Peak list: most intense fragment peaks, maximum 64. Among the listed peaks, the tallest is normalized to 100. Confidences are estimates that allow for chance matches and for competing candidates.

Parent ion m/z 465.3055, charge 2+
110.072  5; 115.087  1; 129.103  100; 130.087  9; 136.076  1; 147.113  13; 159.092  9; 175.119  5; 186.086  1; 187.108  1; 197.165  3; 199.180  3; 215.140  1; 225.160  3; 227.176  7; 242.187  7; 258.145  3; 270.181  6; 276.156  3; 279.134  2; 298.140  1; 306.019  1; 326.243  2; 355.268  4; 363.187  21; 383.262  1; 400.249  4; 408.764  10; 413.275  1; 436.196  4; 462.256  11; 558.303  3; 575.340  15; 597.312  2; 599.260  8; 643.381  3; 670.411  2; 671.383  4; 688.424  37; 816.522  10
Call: IKLLVSEK
Chance of being right: 99%
Mass error: +0.8 ppm | Matched intensity: 82% | Precursor neutral mass: 928.596 Da | Residues whose order the peaks leave open: none
Interpreted peaks: 147.113 y1+ | 276.156 y2+ | 363.187 y3+ | 462.256 y4+ | 575.340 y5+ | 688.424 y6+ | 816.522 y7+ | 408.764 y7++ | 242.187 b2+ | 355.268 b3+ | 129.103 y1-H2O+ | 130.087 y1-NH3+ | 258.145 y2-H2O+ | 670.411 y6-H2O+ | 400.249 y7-NH3++ | 225.160 b2-NH3+ | 187.108 internal-VS | 199.180 internal-LL-CO | 227.176 internal-LL | 326.243 internal-LLV | 413.275 internal-LLVS

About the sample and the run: The sample was taken from Homo sapiens. Digestion was done with trypsin. Spectra were acquired on Q Exactive HF.